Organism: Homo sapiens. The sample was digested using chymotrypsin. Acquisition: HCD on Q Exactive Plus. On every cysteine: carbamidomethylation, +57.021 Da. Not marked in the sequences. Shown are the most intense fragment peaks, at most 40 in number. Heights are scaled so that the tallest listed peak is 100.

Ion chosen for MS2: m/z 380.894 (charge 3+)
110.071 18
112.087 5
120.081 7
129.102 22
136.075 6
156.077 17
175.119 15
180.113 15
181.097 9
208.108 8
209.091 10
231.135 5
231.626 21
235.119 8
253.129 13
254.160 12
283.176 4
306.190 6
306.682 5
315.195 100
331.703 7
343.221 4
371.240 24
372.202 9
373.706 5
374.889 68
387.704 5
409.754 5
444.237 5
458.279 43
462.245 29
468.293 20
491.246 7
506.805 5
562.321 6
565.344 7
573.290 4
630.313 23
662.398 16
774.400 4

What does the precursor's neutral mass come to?
1139.660 Da, found by subtracting 1.00728 from the m/z and multiplying the difference by 3.

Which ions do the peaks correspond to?
- 112.087: imm. R-NH3
- 175.119: y1
- 208.108: b2-H2O
- 209.091: b2-NH3
- 231.135: b4-H2O^2
- 231.626: b4-NH3^2
- 254.160: internal PR
- 283.176: y5^2
- 331.703: y6^2
- 371.240: y3
- 374.889: prec-H2O^3
- 409.754: y7^2
- 458.279: y8^2
- 462.245: b4-NH3
- 468.293: y4
- 506.805: y9^2
- 565.344: y5
- 662.398: y6

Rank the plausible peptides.
QPPRPPPPVR
Match probability: 0.99
Other possibilities: none in contention